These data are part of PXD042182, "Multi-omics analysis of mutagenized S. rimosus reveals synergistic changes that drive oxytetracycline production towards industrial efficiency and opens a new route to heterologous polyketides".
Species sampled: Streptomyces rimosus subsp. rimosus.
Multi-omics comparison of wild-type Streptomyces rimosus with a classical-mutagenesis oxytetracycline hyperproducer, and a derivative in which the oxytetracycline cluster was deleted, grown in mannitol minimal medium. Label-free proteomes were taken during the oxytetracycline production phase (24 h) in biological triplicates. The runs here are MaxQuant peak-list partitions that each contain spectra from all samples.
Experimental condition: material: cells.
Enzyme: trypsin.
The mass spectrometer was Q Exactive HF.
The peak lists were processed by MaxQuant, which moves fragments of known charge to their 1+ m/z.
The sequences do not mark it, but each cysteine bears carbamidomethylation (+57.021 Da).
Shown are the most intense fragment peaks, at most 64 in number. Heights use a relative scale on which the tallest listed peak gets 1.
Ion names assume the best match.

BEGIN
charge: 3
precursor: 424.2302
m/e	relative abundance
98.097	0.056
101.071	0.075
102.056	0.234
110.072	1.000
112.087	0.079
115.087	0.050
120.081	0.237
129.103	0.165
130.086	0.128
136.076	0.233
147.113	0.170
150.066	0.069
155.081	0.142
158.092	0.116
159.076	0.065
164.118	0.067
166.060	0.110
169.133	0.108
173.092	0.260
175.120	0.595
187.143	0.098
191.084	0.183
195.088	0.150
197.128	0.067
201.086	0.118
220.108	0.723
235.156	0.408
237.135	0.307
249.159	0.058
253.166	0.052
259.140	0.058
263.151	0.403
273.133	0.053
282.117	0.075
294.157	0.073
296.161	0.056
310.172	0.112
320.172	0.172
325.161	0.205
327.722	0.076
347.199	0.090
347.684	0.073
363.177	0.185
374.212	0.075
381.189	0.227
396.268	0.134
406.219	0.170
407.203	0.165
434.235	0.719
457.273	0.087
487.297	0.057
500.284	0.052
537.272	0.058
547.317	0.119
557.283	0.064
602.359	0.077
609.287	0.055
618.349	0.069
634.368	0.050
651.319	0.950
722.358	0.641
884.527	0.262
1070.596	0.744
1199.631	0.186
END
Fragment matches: 175.120 is y1, 327.722 is y5^2, 884.527 is y7, 500.284 is y8^2, 1070.596 is y9, 1199.631 is y10, 201.086 is b2, 158.092 is y1-NH3, 173.092 is a2, 102.056 is E immonium, 112.087 is R-NH3 immonium
Proposed sequence: AEADTERPLLR
Confidence: 0.99
Elemental formula: C53H91N17O19
Theoretical neutral mass: 1269.6677 Da
Precursor mass error: +0.8 ppm
Cleavages seen: 6 of 10
Protein: NYN domain protein (SRIMR7_30740, A0ABY3Z8W1)
Position in protein: 45-55
Organism: Streptomyces rimosus